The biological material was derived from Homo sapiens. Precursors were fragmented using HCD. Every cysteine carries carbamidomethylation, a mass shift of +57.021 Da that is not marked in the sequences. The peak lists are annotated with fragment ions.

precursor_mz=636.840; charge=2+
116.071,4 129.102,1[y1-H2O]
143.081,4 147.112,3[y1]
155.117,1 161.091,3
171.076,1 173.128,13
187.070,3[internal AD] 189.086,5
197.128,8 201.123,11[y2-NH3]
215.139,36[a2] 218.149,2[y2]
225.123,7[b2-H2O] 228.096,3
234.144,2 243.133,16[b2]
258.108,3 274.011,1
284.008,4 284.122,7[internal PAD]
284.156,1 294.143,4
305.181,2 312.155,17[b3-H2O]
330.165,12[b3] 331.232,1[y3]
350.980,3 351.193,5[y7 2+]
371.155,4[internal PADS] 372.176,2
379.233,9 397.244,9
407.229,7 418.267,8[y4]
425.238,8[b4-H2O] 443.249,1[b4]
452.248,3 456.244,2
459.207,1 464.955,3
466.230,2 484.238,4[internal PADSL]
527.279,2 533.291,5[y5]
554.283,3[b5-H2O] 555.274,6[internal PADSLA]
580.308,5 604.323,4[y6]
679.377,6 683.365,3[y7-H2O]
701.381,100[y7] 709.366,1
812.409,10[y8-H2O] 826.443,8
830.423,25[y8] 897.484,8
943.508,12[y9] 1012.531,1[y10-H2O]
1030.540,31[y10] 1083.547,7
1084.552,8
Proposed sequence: ELSLEPADSLAK
Confidence: very high, 99%
Chemical formula: C55H93N13O21
Calculated mass: 1271.6609 Da
Cleavages seen: 10 of 11
From protein: Transmembrane protein 72 (TMEM72, A0PK05)
Protein positions: 207-218
Protein's organism: Homo sapiens
Stretches of unproven order: E1-L2